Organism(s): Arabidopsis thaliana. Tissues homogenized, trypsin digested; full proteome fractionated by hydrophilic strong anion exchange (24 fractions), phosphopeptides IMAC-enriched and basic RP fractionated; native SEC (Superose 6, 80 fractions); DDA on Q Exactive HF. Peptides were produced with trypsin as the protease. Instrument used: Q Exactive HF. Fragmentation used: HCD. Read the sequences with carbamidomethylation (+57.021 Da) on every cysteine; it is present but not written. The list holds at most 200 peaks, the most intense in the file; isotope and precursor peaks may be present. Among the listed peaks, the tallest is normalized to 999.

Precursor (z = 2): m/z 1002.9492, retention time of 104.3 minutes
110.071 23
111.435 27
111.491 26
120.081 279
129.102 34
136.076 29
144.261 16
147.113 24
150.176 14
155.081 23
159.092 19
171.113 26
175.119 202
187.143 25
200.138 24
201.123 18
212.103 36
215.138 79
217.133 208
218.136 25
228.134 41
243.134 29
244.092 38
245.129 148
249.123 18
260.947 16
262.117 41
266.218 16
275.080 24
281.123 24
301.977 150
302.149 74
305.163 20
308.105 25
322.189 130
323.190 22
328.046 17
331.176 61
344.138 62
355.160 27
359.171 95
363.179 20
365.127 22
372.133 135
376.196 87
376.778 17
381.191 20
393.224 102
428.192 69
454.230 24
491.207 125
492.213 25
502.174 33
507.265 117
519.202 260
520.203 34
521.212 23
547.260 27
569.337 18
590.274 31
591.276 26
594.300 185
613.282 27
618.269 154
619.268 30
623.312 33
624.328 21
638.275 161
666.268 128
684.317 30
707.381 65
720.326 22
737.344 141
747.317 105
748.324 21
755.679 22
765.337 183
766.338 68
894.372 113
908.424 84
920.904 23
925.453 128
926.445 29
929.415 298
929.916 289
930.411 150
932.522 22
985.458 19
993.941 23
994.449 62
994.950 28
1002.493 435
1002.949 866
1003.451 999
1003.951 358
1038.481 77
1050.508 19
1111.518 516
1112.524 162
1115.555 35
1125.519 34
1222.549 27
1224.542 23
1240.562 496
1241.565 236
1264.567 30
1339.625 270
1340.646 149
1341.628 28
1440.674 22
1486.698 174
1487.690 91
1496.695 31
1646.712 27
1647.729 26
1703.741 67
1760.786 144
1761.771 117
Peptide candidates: {"FPGGCFVEGEW(+31.99)LSNAFR": "probable, 90%"}
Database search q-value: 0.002
Residues the ladder does not order: G9-E10
Matched peaks: 1003.451 -> precursor++ isotope | 1002.949 -> precursor++ | 1111.518 -> y9 | 1240.562 -> y10 | 1003.951 -> precursor++ 2nd isotope | 929.415 -> y16++ | 929.916 -> y16++ isotope | 120.081 -> imm(F) | 1339.625 -> y11 | 519.202 -> b5 | 1241.565 -> y10 isotope | 217.133 -> a2 | 175.119 -> y1 | 594.300 -> y5 | 765.337 -> b7 | 1486.698 -> y12 | 1112.524 -> y9 isotope | 638.275 -> a6 | 618.269 -> int PGGCFV | 930.411 -> y16++ 2nd isotope | 245.129 -> b2 | 1760.786 -> y15 | 737.344 -> a7 | 372.133 -> int PGGC | 322.189 -> y2 | 925.453 -> y7 | 666.268 -> b6 | 491.207 -> a5 | 507.265 -> y4 | 894.372 -> b8 | 393.224 -> y3 | 359.171 -> b4 | 1487.690 -> y12 isotope | 376.196 -> y3-NH3 | 908.424 -> y7-NH3 | 302.149 -> b3 | 766.338 -> b7 isotope | 1703.741 -> y14 | 707.381 -> y6 | 331.176 -> a4 | 212.103 -> int PGG | 520.203 -> b5 isotope | 619.268 -> int PGGCFV isotope | 1222.549 -> y10-H2O | 547.260 -> y9-H2O++ | 1646.712 -> y13 | 308.105 -> int CF | 218.136 -> a2 isotope | 492.213 -> a5 isotope | 275.080 -> int GGC | 993.941 -> precursor-H2O++ | 155.081 -> int PG | 920.904 -> y16-NH3++ | 365.127 -> int GCF | 323.190 -> y2 isotope | 305.163 -> y2-NH3 | 159.092 -> imm(W) | 201.123 -> int LS